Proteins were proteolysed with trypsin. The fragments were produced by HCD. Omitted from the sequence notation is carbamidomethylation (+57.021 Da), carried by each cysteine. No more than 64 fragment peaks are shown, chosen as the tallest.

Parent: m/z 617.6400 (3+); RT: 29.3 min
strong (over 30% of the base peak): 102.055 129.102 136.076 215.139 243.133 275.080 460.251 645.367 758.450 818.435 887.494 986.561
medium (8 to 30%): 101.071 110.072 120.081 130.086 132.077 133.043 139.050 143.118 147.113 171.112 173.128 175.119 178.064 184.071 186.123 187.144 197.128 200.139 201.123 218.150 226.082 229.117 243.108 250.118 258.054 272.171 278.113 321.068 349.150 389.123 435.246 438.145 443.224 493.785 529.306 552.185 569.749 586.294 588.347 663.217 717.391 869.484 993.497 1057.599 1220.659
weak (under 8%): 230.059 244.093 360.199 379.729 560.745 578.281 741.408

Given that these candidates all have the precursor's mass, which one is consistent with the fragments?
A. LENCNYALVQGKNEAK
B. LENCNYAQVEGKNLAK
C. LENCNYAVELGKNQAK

C; LENCNYAVELGKNQAK. Matched ions (b and y): 8 for A, 8 for B and 14 for C.

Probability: 99%
Fragment assignments:
- y1, 147.11
- y2, 218.15
- y4, 460.25
- y5, 588.35
- y6, 645.37
- y7, 758.45
- y7++, 379.73
- y8, 887.49
- y9, 986.56
- y9++, 493.79
- y10, 1057.60
- y10++, 529.31
- y11, 1220.66
- b2, 243.13
- y1-H2O, 129.10
- y1-NH3, 130.09
- y2-H2O, 200.14
- y2-NH3, 201.12
- y4-NH3, 443.22
- y8-H2O, 869.48
- y8-H2O++, 435.25
- a2, 215.14
- internal AV-CO, 143.12
- internal AV, 171.11
- internal GK, 186.12
- internal EN-H2O, 226.08
- internal VE, 229.12
- internal NQ, 243.11
- internal EN, 244.09
- internal NY-CO, 250.12
- internal NC, 275.08
- internal NY, 278.11
- internal NYA, 349.15
- internal NCN, 389.12
- internal CNY, 438.15
- internal NCNY, 552.19
- imm. Q, 101.07
- imm. E, 102.06
- imm. C(cam), 133.04
- imm. Y, 136.08